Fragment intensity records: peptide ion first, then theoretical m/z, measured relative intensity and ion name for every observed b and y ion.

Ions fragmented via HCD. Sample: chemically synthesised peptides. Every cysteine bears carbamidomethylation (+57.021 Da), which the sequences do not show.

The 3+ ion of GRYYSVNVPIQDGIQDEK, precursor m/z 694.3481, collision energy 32
147.113 / 4% [y1]
276.155 / 11% [y2]
314.148 / 1% [b5^2]
363.682 / 2% [b6^2]
377.193 / 1% [b3]
391.182 / 8% [y3]
420.704 / 4% [b7^2]
466.720 / 2% [y8^2]
470.238 / 7% [b8^2]
518.764 / 3% [b9^2]
519.241 / 13% [y4]
523.262 / 1% [y9^2]
540.257 / 4% [b4]
571.788 / 34% [y10^2]
575.306 / 1% [b10^2]
621.322 / 1% [y11^2]
627.289 / 14% [b5]
632.325 / 3% [y5]
678.344 / 1% [y12^2]
689.346 / 25% [y6]
725.360 / 1% [b13^2]
726.357 / 19% [b6]
771.394 / 1% [y14^2]
804.373 / 26% [y7]
840.400 / 100% [b7]
903.444 / 1% [b16^2]
932.432 / 28% [y8]
939.468 / 43% [b8]
1045.516 / 14% [y9]
1142.569 / 57% [y10]
1149.605 / 3% [b10]

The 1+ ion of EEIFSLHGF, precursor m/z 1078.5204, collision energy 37
166.086 / 20% [y1]
259.092 / 100% [b2]
360.167 / 68% [y3]
372.177 / 31% [b3]

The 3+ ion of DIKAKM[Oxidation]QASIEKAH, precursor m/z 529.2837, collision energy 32
156.077 / 100% [y1]
227.114 / 29% [y2]
229.118 / 19% [b2]
299.171 / 3% [y5^2]
342.687 / 10% [y6^2]
355.209 / 15% [y3]
357.213 / 5% [b3]
378.206 / 4% [y7^2]
416.223 / 5% [b7^2]
428.250 / 12% [b4]
451.742 / 9% [b8^2]
484.251 / 31% [y4]
495.258 / 4% [b9^2]
515.753 / 9% [y9^2]
556.345 / 7% [b5]
579.800 / 15% [y10^2]
597.336 / 24% [y5]
615.319 / 61% [y11^2]
616.321 / 12% [b11^2]
679.366 / 85% [y12^2]
680.369 / 21% [b12^2]
684.367 / 71% [y6]
715.887 / 14% [b13^2]
755.405 / 20% [y7]
883.463 / 4% [y8]
989.508 / 3% [b9]
1030.499 / 3% [y9]

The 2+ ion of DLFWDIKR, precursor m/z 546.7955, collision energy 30
175.119 / 19% [y1]
229.118 / 40% [b2]
303.214 / 6% [y2]
359.206 / 12% [y5^2]
376.187 / 12% [b3]
416.298 / 18% [y3]
432.740 / 100% [y6^2]
489.282 / 17% [y7^2]
531.325 / 56% [y4]
562.266 / 5% [b4]
677.293 / 3% [b5]
717.404 / 94% [y5]
864.473 / 67% [y6]
977.557 / 1% [y7]